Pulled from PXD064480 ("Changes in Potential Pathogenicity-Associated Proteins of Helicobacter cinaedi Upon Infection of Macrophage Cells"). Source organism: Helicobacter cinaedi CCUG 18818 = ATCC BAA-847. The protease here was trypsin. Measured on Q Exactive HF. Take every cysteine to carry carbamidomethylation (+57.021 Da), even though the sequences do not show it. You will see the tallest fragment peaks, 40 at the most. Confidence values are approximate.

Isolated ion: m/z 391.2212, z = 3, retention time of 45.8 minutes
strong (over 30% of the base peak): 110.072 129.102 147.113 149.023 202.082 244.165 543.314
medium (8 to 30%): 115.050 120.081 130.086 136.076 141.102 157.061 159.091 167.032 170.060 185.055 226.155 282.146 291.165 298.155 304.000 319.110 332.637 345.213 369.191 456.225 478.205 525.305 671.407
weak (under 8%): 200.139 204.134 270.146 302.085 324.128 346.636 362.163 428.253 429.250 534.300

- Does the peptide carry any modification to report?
  No modifications to list.

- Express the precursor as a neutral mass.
  1170.642 Da, from (m/z − 1.00728) × 3.

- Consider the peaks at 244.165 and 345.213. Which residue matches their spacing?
  Subtraction gives 101.048, which matches the residue mass of threonine (T) (101.048).

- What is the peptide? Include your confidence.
  SNLWKPTTPK
Confidence in the match: 0.99

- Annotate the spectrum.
  129.10 (y(1)-H2O); 130.09 (y(1)-NH3); 147.11 (y(1)); 159.09 (imm(W)); 185.06 (b(2)-NH3); 202.08 (b(2)); 226.16 (y(2)-H2O); 244.17 (y(2)); 345.21 (y(3)); 428.25 (y(4)-H2O); 429.25 (y(7)^2); 525.31 (y(5)-H2O); 534.30 (y(9)-NH3^2); 543.31 (y(5)); 671.41 (y(6))

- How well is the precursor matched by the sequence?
  Calculated m/z: 391.2205; error: +1.8 ppm.